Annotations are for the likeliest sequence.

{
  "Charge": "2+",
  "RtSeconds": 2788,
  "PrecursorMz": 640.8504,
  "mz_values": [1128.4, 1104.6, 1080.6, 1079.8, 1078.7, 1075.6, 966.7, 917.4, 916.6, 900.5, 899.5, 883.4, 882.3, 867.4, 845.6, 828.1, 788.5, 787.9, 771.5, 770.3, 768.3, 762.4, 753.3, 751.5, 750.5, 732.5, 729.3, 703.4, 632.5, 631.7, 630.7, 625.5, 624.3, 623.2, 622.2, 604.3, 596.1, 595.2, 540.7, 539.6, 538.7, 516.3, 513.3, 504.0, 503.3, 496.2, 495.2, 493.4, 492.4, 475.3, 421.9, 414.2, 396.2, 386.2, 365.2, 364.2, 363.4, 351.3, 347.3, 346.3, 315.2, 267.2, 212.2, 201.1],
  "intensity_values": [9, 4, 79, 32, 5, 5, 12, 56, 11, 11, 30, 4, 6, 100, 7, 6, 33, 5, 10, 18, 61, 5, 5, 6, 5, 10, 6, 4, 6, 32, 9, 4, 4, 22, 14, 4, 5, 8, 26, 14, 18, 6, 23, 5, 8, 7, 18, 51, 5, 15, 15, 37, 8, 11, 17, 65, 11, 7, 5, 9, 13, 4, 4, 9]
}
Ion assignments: 267.2 [y2 +NK[Label:13C(6)]]; 364.2 [y3 +P]; 493.4 [y4 +E]; 768.3 [y6 +QF]; 867.4 [y7 +V]; 966.7 [y8 +V]; 1080.6 [y9 +N]; 540.7 [y9²⁺]; 201.1 [b2 +TV]; 315.2 [b3 +N]; 414.2 [b4 +V]; 513.3 [b5 +V]; 788.5 [b7 +QF]; 917.4 [b8 +E]; 1128.4 [b10 +PN]; 346.3 [y3-H2O]; 475.3 [y4-H2O]; 750.5 [y6-H2O]; 396.2 [b4-H2O]; 495.2 [b5-H2O]; 899.5 [b8-H2O]; 386.2 [a4]; 623.2 [y5-NH3 or b6-H2O]; 631.7 [precursor-H2O²⁺]; 365.2 [y3+i]
Top candidate: TVNVVQFEPNK[Label:13C(6)] - confident
Chemical formula: C51[13C]6H91N15O18; Theoretical neutral mass: 1279.6868 Da; Precursor error: -0.4 ppm; Matched intensity: 70%; Bonds covered: 8 of 10; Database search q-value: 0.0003; Order not fixed by the main ion series: T1-V2, Q6-F7

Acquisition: Origin (species): Mus musculus. Proteins were cut into peptides with trypsin. Which instrument? LTQ Orbitrap. Fragment tolerance: 0.5 m/z.